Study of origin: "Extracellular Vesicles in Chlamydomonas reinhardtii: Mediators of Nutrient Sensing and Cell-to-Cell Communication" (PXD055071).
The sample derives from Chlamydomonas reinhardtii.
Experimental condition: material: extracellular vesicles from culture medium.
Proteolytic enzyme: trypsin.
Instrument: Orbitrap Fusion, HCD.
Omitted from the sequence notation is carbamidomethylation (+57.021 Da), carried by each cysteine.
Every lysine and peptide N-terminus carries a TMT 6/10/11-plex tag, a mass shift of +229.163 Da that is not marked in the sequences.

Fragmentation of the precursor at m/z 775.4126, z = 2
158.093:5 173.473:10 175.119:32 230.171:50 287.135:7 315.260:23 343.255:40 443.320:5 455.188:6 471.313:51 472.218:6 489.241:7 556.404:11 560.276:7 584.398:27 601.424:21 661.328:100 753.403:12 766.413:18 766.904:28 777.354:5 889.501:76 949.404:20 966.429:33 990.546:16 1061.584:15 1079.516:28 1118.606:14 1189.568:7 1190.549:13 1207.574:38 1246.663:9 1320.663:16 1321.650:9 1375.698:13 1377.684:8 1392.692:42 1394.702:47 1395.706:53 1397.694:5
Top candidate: LQIW(+3.99)DTAGQER
Est. probability: 85%
Lower-ranked matches: other (confidence 15%)
Calculated mass: 1548.8099 Da; Precursor error: +0.5 ppm; Bonds covered: 9 of 10; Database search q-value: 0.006; Order taken from the database: W4-D5
Fragment matches:
mz,ion
175.119,y1
489.241,y4
560.276,y5
661.328,y6
966.429,y8
1079.516,y9
1207.574,y10
343.255,b1
471.313,b2
584.398,b3
889.501,b5
990.546,b6
1061.584,b7
1118.606,b8
1246.663,b9
1375.698,b10
158.093,y1-17
287.135,y2-17
472.218,y4-17
949.404,y8-17
1189.568,y10-18
1190.549,y10-17
315.260,a1
443.320,a2
556.404,a3
766.413,p-18^2
766.904,p-17^2
230.171,whole tag